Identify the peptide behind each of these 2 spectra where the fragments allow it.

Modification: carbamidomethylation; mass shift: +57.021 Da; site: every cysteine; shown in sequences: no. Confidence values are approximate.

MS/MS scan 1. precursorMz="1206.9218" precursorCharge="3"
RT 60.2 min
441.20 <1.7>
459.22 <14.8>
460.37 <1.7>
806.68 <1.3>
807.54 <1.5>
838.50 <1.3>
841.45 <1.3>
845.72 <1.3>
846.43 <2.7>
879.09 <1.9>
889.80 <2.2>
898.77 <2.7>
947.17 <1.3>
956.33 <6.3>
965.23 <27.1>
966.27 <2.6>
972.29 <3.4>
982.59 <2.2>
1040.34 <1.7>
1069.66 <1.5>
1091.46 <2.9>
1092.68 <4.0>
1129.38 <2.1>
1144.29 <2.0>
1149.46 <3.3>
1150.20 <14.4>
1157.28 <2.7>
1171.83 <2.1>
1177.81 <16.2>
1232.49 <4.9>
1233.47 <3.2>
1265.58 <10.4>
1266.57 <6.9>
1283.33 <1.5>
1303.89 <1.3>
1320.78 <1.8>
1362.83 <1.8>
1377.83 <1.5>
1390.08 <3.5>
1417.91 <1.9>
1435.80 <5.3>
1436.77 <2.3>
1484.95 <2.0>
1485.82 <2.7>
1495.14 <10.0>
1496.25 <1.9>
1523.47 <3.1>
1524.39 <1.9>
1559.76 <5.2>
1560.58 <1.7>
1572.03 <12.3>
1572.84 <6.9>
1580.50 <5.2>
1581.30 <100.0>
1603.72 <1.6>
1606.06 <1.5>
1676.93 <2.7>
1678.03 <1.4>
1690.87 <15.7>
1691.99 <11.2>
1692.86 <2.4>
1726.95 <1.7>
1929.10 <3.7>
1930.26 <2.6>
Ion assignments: 459.22 (y5) | 460.37 (y5 iso1) | 965.23 (b17 2+) | 972.29 (y18 2+) | 982.59 (y10) | 1091.46 (b10) | 1092.68 (y20 2+) | 1150.20 (y21 2+) | 1177.81 (b21 2+) | 1265.58 (y12) | 1266.57 (y12 iso1) | 1435.80 (b13) | 1436.77 (b13 iso1) | 1523.47 (b27 2+) | 1559.76 (y28 2+) | 1572.03 (b28-H2O 2+) | 1676.93 (b15) | 1678.03 (b15 iso1) | 1690.87 (y16) | 1691.99 (y16 iso1) | 1929.10 (b17) | 1930.26 (b17 iso1)
Proposed sequence: GDNQSPIELHTKDIKHDPSLQPWSASYDPGSAK (confidence 0.90)

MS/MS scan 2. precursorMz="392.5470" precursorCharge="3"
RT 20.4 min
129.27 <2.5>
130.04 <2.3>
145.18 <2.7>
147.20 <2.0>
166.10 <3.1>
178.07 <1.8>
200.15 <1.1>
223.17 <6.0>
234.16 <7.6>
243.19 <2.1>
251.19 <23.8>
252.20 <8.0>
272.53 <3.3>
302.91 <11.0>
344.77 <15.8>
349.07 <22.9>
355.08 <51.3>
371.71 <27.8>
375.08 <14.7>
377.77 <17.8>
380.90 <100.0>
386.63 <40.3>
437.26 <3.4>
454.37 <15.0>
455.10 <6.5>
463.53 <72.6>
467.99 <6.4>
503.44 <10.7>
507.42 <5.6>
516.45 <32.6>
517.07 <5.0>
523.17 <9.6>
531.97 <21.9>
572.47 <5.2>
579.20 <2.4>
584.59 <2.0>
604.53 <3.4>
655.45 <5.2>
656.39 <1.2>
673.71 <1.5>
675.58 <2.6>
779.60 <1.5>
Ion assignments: 371.71 (b9-H2O 2+) | 375.08 (b4) | 380.90 (b9 2+) | 386.63 (prec-H2O 3+) | 437.26 (b10 2+) | 503.44 (y5)
Proposed sequence: EASSAGLGSIGVK (confidence 0.60)

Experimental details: The runs appear to be MaxQuant result tables from an Orbitrap Elite acquisition labelled 'Sol', possibly a soluble fraction, numbered 2 to 6. Proteolytic enzyme: trypsin. Low-resolution MS/MS; allow 0.5 m/z on fragment masses.